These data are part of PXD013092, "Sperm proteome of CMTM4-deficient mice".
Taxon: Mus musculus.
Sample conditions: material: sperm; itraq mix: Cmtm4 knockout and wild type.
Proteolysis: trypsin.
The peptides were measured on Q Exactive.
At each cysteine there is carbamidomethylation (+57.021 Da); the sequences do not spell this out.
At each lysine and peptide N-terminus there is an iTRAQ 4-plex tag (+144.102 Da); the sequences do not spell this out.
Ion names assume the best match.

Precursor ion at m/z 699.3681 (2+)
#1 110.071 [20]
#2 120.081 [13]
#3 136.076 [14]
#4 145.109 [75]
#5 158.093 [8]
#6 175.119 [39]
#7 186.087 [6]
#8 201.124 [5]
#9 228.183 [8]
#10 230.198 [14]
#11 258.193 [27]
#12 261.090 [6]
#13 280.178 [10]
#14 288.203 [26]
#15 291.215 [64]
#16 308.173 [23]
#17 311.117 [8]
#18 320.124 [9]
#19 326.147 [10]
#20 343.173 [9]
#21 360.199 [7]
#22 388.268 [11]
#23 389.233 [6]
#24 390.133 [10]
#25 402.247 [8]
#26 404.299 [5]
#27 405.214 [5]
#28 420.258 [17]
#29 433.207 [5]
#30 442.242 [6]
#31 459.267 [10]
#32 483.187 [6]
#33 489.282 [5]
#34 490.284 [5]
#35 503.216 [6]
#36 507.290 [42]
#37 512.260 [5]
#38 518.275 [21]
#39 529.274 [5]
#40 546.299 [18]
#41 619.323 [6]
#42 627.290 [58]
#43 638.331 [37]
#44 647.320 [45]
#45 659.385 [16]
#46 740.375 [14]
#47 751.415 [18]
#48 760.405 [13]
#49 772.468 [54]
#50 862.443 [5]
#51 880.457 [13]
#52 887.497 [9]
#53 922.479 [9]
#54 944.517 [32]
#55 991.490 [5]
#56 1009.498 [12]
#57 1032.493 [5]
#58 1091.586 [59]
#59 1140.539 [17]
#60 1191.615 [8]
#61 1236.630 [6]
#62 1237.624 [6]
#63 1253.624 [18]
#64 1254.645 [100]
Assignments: 291.215 -> y1 +K | 420.258 -> y2 +E | 507.290 -> y3 +S | 638.331 -> y4 +M | 751.415 -> y5 +I | 880.457 -> y6 +E | 1009.498 -> y7 +E | 1140.539 -> y8 +M | 258.193 -> b1 +L | 389.233 -> b2 +M | 518.275 -> b3 +E | 647.320 -> b4 +E | 760.405 -> b5 +I | 402.247 -> y2-H2O | 489.282 -> y3-H2O | 862.443 -> y6-H2O | 991.490 -> y7-H2O | 230.198 -> a1 | 490.284 -> a3 | 619.323 -> a4 | 390.133 -> internal MEE | 503.216 -> internal MEEI | 145.109 -> whole tag
Candidate: LMEEIMSEK
Match confidence: almost certain
Mods: only the fixed ones
Monoisotopic mass: 1396.7186 Da
Mass error: +2.2 ppm
Share of listed intensity explained: 41%
Bond coverage: 8 of 8
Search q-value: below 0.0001
Organism: Mus musculus
Residues whose order the peaks leave open: none